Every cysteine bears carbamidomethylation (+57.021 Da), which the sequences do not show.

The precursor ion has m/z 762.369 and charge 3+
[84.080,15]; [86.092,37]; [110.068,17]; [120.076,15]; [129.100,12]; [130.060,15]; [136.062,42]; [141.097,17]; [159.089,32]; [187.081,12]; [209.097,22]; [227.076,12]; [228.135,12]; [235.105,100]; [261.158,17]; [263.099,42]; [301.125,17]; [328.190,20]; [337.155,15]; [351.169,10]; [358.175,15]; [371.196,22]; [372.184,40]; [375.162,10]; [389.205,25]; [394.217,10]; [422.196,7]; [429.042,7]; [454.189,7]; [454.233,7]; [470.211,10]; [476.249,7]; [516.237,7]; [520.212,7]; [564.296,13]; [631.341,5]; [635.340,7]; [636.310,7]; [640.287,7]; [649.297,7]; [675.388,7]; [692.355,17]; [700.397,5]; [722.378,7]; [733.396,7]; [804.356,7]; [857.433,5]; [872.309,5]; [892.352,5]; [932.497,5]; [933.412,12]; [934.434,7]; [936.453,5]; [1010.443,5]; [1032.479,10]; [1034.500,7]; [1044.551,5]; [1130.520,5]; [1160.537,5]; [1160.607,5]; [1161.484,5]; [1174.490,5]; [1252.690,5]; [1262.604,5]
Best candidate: DFLWGGAVAAHQVEGGWDQGGK
Est. probability: 90%
Modified residues: none | Calculated monoisotopic mass: 2284.0661 Da | Matched intensity: 45% | Observed mass: 2284.085 Da
Fragment annotation:
- 261.158: y3
- 389.205: y4
- 804.356: y8
- 933.412: y9
- 1032.479: y10
- 1160.537: y11
- 649.297: y12++
- 263.099: b2
- 129.100: y1-H2O
- 372.184: y4-NH3
- 337.155: y6-NH3++
- 640.287: y12-H2O++
- 358.175: b3-H2O
- 235.105: a2
- 228.135: int. GAV
- 301.125: int. WGG
- 84.080: imm(K-NH3)
- 159.089: imm(W)

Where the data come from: Digestion: trypsin.